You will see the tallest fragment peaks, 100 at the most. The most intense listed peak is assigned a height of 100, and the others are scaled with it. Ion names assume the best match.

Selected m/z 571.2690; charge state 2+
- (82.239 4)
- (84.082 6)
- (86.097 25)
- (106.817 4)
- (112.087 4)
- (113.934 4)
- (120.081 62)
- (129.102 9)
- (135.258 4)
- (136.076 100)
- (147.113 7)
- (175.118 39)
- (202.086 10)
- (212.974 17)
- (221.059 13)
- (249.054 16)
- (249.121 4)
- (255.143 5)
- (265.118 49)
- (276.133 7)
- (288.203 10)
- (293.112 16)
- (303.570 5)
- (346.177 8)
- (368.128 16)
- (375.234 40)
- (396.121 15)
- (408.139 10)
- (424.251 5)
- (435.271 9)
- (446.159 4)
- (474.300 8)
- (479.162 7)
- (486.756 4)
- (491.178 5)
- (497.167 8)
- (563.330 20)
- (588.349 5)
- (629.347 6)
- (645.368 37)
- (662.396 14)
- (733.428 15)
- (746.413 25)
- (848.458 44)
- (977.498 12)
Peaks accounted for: 175.12 y1+, 288.20 y2+, 375.23 y3+, 474.30 y4+, 588.35 y5+, 645.37 y6+, 746.41 y7+, 249.05 b2+, 396.12 b3+, 497.17 b4+, 479.16 b4-H2O+, 221.06 a2+, 368.13 a3+, 249.12 int. FT, 346.18 int. PFT, 86.10 Imm-L/I, 112.09 Imm-R-NH3, 120.08 Imm-F
Peptide matches:
  C(triox)PFTGNVSIR (probable, 85%)
  other (unlikely, 15%)
Monoisotopic mass: 1140.5234 Da
Share of listed intensity explained: 47%
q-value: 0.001
Taxon: Bos taurus
Precursor neutral mass: 1140.523 Da
Order taken from the database: C1-P2

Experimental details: Taxon: Bos taurus. Conditions of this sample: strain: German Holstein; material: kidney cortex and medulla; medium: total mixed ration, 15% crude protein. Protein cleavage by trypsin. Spectrometer: Q Exactive HF.